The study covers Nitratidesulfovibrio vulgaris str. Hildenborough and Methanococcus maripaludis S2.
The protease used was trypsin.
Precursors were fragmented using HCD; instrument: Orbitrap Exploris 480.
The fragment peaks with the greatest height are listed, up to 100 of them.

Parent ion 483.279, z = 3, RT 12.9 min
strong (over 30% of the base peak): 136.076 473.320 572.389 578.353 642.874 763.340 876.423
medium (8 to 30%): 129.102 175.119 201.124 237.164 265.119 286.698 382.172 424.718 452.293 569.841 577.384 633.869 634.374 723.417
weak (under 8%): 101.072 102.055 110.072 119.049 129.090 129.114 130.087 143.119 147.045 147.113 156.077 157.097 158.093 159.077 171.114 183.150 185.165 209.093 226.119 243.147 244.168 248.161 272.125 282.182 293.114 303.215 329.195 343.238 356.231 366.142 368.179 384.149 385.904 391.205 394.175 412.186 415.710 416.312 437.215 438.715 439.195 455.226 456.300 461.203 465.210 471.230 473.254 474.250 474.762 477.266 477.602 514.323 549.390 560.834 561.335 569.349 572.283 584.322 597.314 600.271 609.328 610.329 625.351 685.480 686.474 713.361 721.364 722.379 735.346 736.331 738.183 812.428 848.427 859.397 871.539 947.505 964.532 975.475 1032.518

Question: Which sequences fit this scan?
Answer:
1. YEQRGELVGLKR, probable

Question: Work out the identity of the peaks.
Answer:
m/z 175.119: y1+
m/z 303.215: y2+
m/z 473.320: y4+
m/z 237.164: y4++
m/z 572.389: y5+
m/z 286.698: y5++
m/z 685.480: y6+
m/z 343.238: y6++
m/z 871.539: y8+
m/z 514.323: y9++
m/z 578.353: y10++
m/z 385.904: y10+++
m/z 642.874: y11++
m/z 293.114: b2+
m/z 763.340: b6+
m/z 382.172: b6++
m/z 876.423: b7+
m/z 438.715: b7++
m/z 1032.518: b9+
m/z 158.093: y1-NH3+
m/z 569.349: y10-H2O++
m/z 569.841: y10-NH3++
m/z 633.869: y11-H2O++
m/z 859.397: b7-NH3+
m/z 265.119: a2+
m/z 735.346: a6+
m/z 848.427: a7+
m/z 477.266: parent-H2O+++
m/z 477.602: parent-NH3+++
m/z 129.102: int. VG-CO
m/z 143.119: int. GL-CO
m/z 157.097: int. VG
m/z 171.114: int. GL
m/z 471.230: int. EQRG
m/z 101.072: immonium Q
m/z 102.055: immonium E
m/z 129.114: immonium R
m/z 136.076: immonium Y
m/z 634.374: y11-H2O++ isotope